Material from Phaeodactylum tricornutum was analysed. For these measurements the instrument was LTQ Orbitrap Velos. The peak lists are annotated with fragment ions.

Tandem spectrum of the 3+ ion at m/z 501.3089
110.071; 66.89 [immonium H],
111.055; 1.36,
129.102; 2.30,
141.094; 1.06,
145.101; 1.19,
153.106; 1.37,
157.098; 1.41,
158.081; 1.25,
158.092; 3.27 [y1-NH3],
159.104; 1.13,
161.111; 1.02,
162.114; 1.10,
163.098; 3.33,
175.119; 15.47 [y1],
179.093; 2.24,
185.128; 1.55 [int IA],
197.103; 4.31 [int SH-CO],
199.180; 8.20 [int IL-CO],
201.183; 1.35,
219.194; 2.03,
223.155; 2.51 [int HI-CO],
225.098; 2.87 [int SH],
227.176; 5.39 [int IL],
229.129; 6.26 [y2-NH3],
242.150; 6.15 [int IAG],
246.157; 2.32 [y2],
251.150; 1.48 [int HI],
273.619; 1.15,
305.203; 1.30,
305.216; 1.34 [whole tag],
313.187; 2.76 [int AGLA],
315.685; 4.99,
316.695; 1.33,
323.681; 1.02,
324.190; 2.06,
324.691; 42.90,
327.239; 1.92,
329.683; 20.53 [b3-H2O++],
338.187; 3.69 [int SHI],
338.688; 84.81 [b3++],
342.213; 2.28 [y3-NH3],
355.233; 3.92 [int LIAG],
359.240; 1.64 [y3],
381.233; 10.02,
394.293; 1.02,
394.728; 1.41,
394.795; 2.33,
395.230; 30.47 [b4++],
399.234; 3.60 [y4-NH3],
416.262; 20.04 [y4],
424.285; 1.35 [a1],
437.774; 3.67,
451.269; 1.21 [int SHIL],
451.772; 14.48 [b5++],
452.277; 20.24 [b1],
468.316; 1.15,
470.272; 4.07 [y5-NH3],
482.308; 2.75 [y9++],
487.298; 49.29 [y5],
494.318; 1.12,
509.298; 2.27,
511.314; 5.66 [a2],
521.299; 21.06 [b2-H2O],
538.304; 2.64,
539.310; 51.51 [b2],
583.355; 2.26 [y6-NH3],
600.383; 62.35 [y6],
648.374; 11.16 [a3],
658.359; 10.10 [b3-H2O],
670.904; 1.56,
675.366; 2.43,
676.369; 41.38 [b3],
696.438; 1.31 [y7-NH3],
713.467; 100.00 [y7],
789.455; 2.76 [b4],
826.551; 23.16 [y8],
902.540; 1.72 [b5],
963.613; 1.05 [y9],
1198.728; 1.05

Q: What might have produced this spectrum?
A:
1. [iTRAQ8plex]-FSHILIAGLAR, 99%